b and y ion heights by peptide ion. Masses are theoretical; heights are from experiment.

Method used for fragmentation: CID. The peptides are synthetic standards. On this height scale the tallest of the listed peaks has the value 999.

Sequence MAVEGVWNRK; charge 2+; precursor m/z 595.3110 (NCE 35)
203.085 174 b2
302.153 224 b3
303.214 74 y2
351.706 7 y5^2
380.217 88 y6^2
417.257 154 y3
431.196 112 b4
444.738 203 y7^2
488.217 117 b5
494.272 867 y8^2
522.258 31 b9^2
529.791 371 y9^2
587.286 572 b6
603.336 495 y4
702.405 153 y5
759.426 999 y6
773.365 32 b7
887.408 16 b8
888.469 595 y7
987.537 178 y8
1043.509 104 b9
1058.574 52 y9

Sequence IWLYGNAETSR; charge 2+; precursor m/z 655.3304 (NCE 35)
262.151 22 y2
282.143 1 y5^2
300.171 490 b2
339.164 1 y6^2
363.199 71 y3
413.255 249 b3
449.207 2 y8^2
492.241 92 y4
505.749 77 y9^2
563.278 50 y5
576.318 135 b4
598.788 155 y10^2
633.340 93 b5
677.321 71 y6
734.343 486 y7
747.382 18 b6
818.420 21 b7
897.406 697 y8
947.462 44 b8
1010.490 999 y9
1048.510 16 b9
1135.542 9 b10
1196.569 9 y10

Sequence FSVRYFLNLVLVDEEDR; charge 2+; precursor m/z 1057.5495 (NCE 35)
334.176 1 b3
419.188 107 y3
490.277 95 b4
514.272 13 b8^2
544.285 5 y9^2
548.231 788 y4
601.307 2 y10^2
620.348 18 b10^2
653.341 24 b5
657.849 10 y11^2
663.258 156 y5
676.890 11 b11^2
726.424 9 b12^2
762.326 109 y6
800.409 52 b6
848.459 7 b14^2
875.411 264 y7
890.965 30 y14^2
912.980 35 b15^2
913.493 92 b7
940.499 91 y15^2
970.494 10 b16^2
974.479 191 y8
984.015 29 y16^2
1027.536 120 b8
1087.563 120 y9
1140.620 108 b9
1201.606 180 y10
1239.688 273 b10
1314.690 145 y11
1352.772 167 b11
1451.841 196 b12
1461.758 156 y12
1566.868 999 b13
1624.822 203 y13
1695.911 93 b14
1780.923 6 y14
1824.953 125 b15
1939.980 342 b16

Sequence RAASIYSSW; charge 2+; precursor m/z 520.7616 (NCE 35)
205.097 457 y1
228.146 11 b2
250.153 1 b5^2
292.129 295 y2
299.183 25 b3
331.685 19 b6^2
375.201 9 b7^2
379.161 203 y3
386.215 37 b4
418.717 15 b8^2
499.299 396 b5
542.225 253 y4
655.309 36 y5
662.362 497 b6
742.341 17 y6
749.394 414 b7
813.378 10 y7
836.426 999 b8
884.415 1 y8

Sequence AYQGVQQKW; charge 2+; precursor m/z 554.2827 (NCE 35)
205.097 284 y1
235.108 197 b2
295.158 10 y4^2
333.192 324 y2
344.692 6 y5^2
363.166 210 b3
373.203 4 y6^2
420.188 182 b4
437.233 919 y7^2
452.238 46 b8^2
461.251 243 y3
519.256 575 b5
589.309 404 y4
647.315 175 b6
688.378 116 y5
745.399 999 y6
775.373 288 b7
873.458 303 y7
903.468 621 b8
1036.521 1 y8

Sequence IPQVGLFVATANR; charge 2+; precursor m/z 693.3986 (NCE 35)
211.144 8 b2
289.162 21 y2
339.203 46 b3
360.199 48 y3
389.714 2 y7^2
438.271 105 b4
446.256 1 y8^2
461.247 139 y4
495.293 77 b5
532.284 222 y5
588.330 59 y11^2
608.377 102 b6
631.352 213 y6
636.857 999 y12^2
755.445 67 b7
778.421 360 y7
854.513 70 b8
891.505 120 y8
925.551 68 b9
948.526 600 y9
1026.598 8 b10
1047.595 281 y10
1097.635 8 b11
1175.653 155 y11
1211.678 14 b12
1272.706 13 y12

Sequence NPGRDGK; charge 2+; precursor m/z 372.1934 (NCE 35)
147.113 36 y1
204.134 769 y2
212.103 56 b2
213.116 22 b4^2
238.135 10 y4^2
266.646 173 y5^2
269.124 11 b3
299.141 27 b6^2
315.172 912 y6^2
319.161 46 y3
425.226 22 b4
475.262 25 y4
532.284 158 y5
540.253 999 b5
597.274 42 b6
629.337 144 y6

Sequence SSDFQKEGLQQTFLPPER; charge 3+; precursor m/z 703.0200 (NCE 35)
201.111 3 y3^2
249.637 35 y4^2
290.098 10 b3
304.162 9 y2
306.179 9 y5^2
347.164 2 b6^2
379.713 6 y6^2
401.214 36 y3
430.237 6 y7^2
437.167 33 b4
440.196 12 b8^2
494.267 30 y8^2
496.738 19 b9^2
498.267 999 y4
558.296 118 y9^2
560.767 71 b10^2
565.225 58 b5
611.351 375 y5
624.796 129 b11^2
643.349 21 y11^2
675.320 347 b12^2
693.320 55 b6
707.870 2 y12^2
748.854 133 b13^2
758.420 263 y6
771.917 59 y13^2
805.396 841 b14^2
822.363 36 b7
835.947 52 y14^2
853.923 15 b15^2
859.467 127 y7
879.384 17 b8
902.449 44 b16^2
909.481 37 y15^2
966.971 45 b17^2
966.994 45 y16^2
987.526 36 y8
992.468 57 b9
1010.510 4 y17^2
1115.584 2 y9
1120.527 66 b10
1228.668 4 y10
1248.585 12 b11
1349.633 6 b12
1496.702 1 b13
1609.786 19 b14

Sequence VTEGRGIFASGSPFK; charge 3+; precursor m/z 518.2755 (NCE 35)
147.113 1 y1
196.121 1 y3^2
201.123 155 b2
239.637 1 y4^2
268.147 1 y5^2
272.148 6 b5^2
294.181 6 y2
311.663 71 y6^2
330.166 11 b3
347.182 68 y7^2
357.201 128 b7^2
387.187 7 b4
391.234 40 y3
420.716 203 y8^2
430.735 213 b8^2
466.253 218 b9^2
477.258 3 y9^2
478.266 47 y4
509.769 154 b10^2
535.287 249 y5
538.280 20 b11^2
543.289 10 b5
581.796 22 b12^2
583.819 9 y11^2
600.310 6 b6
612.330 147 y12^2
622.320 456 y6
630.323 12 b13^2
676.852 999 y13^2
693.357 260 y7
703.857 20 b14^2
713.394 187 b7
727.375 579 y14^2
840.425 142 y8
860.462 64 b8
931.500 29 b9
953.509 1 y9
1010.531 2 y10
1018.532 1 b10
1075.553 1 b11
1162.585 1 b12

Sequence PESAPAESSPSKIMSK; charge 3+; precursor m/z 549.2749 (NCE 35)
183.096 1 y3^2
227.103 92 b2
234.145 21 y2
303.686 2 y5^2
314.135 29 b3
347.202 2 y6^2
365.185 22 y3
385.172 71 b4
395.728 111 y7^2
439.244 42 y8^2
478.269 23 y4
482.225 9 b5
482.760 170 y9^2
553.262 14 b6
582.800 9 y11^2
606.364 11 y5
631.326 390 y12^2
641.320 18 b13^2
666.845 93 y13^2
682.304 67 b7
693.396 27 y6
706.840 9 b14^2
710.361 999 y14^2
750.356 14 b15^2
769.336 19 b8
774.882 291 y15^2
790.449 183 y7
856.368 18 b9
877.481 29 y8
953.421 1 b10
964.513 36 y9
1040.453 2 b11
1093.556 7 y10
1164.593 3 y11
1168.548 3 b12
1261.646 5 y12
1281.632 1 b13
1332.683 1 y13

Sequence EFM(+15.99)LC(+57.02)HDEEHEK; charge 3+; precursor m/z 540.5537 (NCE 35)
207.111 8 y3^2
271.632 16 y4^2
276.155 21 y2
277.118 9 b2
336.153 32 y5^2
393.667 12 y6^2
413.214 24 y3
424.154 7 b3
462.196 172 y7^2
475.181 7 b7^2
537.238 3 b4
542.212 238 y8^2
542.257 238 y4
598.754 999 y9^2
671.299 23 y5
672.271 204 y10^2
672.753 204 b10^2
737.274 56 b11^2
745.806 12 y11^2
786.326 28 y6
834.327 2 b6
923.385 7 y7